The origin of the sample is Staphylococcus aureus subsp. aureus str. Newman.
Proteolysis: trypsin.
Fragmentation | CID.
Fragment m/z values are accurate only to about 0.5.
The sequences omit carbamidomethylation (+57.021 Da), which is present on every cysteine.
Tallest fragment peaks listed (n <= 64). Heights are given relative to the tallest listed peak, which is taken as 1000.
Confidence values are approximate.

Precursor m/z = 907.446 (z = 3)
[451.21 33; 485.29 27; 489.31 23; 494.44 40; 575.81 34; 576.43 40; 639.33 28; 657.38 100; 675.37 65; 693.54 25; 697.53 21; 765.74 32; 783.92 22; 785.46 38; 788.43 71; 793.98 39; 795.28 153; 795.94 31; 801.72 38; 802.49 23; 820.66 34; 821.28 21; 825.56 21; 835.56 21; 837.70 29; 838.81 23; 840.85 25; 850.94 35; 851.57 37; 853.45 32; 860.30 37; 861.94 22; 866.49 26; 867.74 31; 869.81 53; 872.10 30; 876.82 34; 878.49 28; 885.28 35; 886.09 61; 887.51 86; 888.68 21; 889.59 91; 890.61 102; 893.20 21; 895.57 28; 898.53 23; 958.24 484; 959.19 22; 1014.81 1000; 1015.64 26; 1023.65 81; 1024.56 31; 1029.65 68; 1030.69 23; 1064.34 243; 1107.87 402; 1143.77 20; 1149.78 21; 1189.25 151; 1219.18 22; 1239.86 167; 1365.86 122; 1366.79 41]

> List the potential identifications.
ELTYSVIVPESHPNMPSTVTEAYR [99%]

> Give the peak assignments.
1014.81 is y18++; 958.24 is y17++; 1107.87 is y20++; 1064.34 is y19++; 1239.86 is y22++; 795.28 is y14++; 1189.25 is y21++; 1365.86 is y12; 887.51 is b8-H2O; 1023.65 is y9; 788.43 is b7-H2O; 1366.79 is y12 isotope; 1024.56 is y9 isotope; 639.33 is y5; 693.54 is b6; 489.31 is b4-H2O; 783.92 is b14++; 888.68 is b8-H2O isotope

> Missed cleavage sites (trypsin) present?
Count: 0.